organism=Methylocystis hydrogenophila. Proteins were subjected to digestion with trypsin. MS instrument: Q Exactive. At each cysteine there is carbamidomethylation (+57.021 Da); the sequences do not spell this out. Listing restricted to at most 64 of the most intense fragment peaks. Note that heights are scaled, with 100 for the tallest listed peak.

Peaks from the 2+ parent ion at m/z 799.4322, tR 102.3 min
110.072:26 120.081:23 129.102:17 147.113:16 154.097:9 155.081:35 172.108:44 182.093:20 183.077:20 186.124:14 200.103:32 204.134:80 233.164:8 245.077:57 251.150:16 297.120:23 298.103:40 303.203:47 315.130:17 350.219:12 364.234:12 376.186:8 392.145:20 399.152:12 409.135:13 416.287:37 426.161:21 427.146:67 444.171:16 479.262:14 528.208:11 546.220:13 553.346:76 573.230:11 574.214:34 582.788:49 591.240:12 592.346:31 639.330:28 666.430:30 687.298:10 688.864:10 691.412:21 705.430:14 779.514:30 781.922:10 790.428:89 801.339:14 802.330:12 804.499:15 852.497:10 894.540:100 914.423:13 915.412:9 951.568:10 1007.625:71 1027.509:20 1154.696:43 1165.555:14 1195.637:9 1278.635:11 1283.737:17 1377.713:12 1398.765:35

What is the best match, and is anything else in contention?
QADEFIDLIHLVGK
Posterior probability: 0.99

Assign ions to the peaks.
H immonium at 110.072, F immonium at 120.081, y1-H2O at 129.102, y1 at 147.113, a2 at 172.108, b2-H2O at 182.093, b2-NH3 at 183.077, y2-H2O at 186.124, b2 at 200.103, y2 at 204.134, int DE at 245.077, int IH at 251.150, b3-H2O at 297.120, b3-NH3 at 298.103, y3 at 303.203, b3 at 315.130, int HLV at 350.219, int LIH at 364.234, int FID at 376.186, int DEF at 392.145, y4 at 416.287, b4-H2O at 426.161, b4-NH3 at 427.146, b4 at 444.171, int DLIH at 479.262, y5 at 553.346, b5-H2O at 573.230, b5-NH3 at 574.214, b10-H2O^2+ at 582.788, b5 at 591.240, b11-H2O^2+ at 639.330, y6 at 666.430, b6-NH3 at 687.298, b12-H2O^2+ at 688.864, y7 at 779.514, precursor-H2O^2+ at 790.428, b7-H2O at 801.339, b7-NH3 at 802.330, y8 at 894.540, b8-H2O at 914.423, b8-NH3 at 915.412, y9 at 1007.625, b9-H2O at 1027.509, y10 at 1154.696, b10-NH3 at 1165.555, b11-NH3 at 1278.635, y11 at 1283.737, b12-NH3 at 1377.713, y12 at 1398.765

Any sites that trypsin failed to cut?
Missed sites: 0.

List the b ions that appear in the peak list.
b2, b3, b4 and b5.

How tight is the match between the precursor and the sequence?
Since the calculated m/z is 799.4329, the error works out to -0.8 ppm.

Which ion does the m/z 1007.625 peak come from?
The peak at m/z 1007.625 comes from y9, that is, the last 9 residues (IDLIHLVGK), charge 1+.